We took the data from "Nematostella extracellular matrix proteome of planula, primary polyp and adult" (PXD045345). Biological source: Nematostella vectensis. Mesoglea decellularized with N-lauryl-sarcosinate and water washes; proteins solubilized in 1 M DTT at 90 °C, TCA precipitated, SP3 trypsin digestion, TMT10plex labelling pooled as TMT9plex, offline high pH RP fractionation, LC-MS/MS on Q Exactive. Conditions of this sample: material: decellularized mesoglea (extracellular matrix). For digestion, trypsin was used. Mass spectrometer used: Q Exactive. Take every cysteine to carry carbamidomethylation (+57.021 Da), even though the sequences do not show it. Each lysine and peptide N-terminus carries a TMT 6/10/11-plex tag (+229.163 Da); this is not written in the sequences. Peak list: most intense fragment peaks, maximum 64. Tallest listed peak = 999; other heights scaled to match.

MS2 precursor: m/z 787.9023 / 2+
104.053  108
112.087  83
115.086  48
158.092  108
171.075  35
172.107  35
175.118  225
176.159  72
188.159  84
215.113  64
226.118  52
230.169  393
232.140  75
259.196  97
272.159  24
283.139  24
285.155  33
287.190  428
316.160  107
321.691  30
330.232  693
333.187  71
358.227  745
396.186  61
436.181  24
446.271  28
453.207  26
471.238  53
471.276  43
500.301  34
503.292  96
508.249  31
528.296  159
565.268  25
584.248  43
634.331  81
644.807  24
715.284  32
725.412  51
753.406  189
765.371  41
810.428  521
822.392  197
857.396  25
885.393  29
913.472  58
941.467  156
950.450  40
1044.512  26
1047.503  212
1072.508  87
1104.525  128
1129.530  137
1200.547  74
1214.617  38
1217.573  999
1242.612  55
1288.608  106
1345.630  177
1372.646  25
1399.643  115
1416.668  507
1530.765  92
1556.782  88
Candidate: GAP[Oxidation]GPQGMMGLTGR
Confidence: 0.99
Competing matches: none in contention
Formula: C62[13C]4H112N19[15N]O20S2 | Monoisotopic mass: 1573.7908 Da | Mass error: -0.5 ppm | Bonds covered: 13 of 13 | Protein: Uncharacterized protein (NEMVEDRAFT_v1g205488, A7S1U6) | Protein's organism: Nematostella vectensis | Observed mass: 1573.790 Da
Assignments: M immonium 104.053 | R-NH3 immonium 112.087 | y1-NH3 158.092 | int P[Oxidation]G 171.075 | y1 175.118 | y2-NH3 215.113 | int PQ 226.118 | tag ion 230.169 | y2 232.140 | a1 259.196 | int GLT 272.159 | int GPQ 283.139 | b1 287.190 | y3-NH3 316.160 | a2 330.232 | y3 333.187 | b2 358.227 | int P[Oxidation]GPQ 396.186 | y4 446.271 | int P[Oxidation]GPQG 453.207 | b3 471.276 | a4 500.301 | y5 503.292 | b4 528.296 | int P[Oxidation]GPQGM 584.248 | y6 634.331 | y13 2+ 644.807 | a6 725.412 | b6 753.406 | y7 765.371 | b7 810.428 | y8 822.392 | a8 913.472 | b8 941.467 | y9 950.450 | a9 1044.512 | y10 1047.503 | b9 1072.508 | y11 1104.525 | b10 1129.530 | y12-NH3 1200.547 | a11 1214.617 | y12 1217.573 | b11 1242.612 | y13 1288.608